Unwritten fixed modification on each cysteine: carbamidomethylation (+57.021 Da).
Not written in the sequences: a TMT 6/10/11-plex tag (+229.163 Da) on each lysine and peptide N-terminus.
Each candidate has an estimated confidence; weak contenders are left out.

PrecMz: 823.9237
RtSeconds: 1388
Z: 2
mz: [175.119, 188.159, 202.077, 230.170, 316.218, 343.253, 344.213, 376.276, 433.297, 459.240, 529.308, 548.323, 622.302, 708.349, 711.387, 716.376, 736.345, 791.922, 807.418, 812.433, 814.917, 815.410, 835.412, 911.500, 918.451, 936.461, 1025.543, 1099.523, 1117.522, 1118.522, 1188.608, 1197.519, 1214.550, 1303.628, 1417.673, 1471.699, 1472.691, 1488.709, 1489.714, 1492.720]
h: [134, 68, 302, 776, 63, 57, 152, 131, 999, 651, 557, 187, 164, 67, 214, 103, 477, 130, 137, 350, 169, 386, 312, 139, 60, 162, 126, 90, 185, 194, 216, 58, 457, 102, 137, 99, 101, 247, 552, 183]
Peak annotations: 230.170 (cleaved tag) | 316.218 (a1) | 344.213 (b1) | 376.276 (y1) | 433.297 (y2) | 459.240 (b2) | 548.323 (y3) | 622.302 (b3) | 708.349 (a4) | 711.387 (y4) | 736.345 (b4) | 807.418 (a5) | 812.433 (y5) | 814.917 (p-H2O++) | 815.410 (p-NH3++) | 835.412 (b5) | 911.500 (y6) | 918.451 (b6-H2O) | 936.461 (b6) | 1025.543 (y7) | 1099.523 (b7) | 1188.608 (y8) | 1197.519 (b8-NH3) | 1214.550 (b8) | 1303.628 (y9)
Ranking:
1. NDYNVTYN(deam)GK (high)
Mods: deamidation on N8
Precursor error: -1.5 ppm
Matched intensity: 69%
Bond coverage: 9 of 9
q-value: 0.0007
Measured neutral mass: 1645.833 Da

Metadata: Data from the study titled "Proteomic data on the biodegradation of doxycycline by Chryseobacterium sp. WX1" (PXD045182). Species: Chryseobacterium sp. P567. Experimental condition: strain: WX1; material: cells; time: 24 h; medium: doxycycline degradation medium. Proteins were subjected to digestion with trypsin. Measured on Orbitrap Exploris 480 (HCD).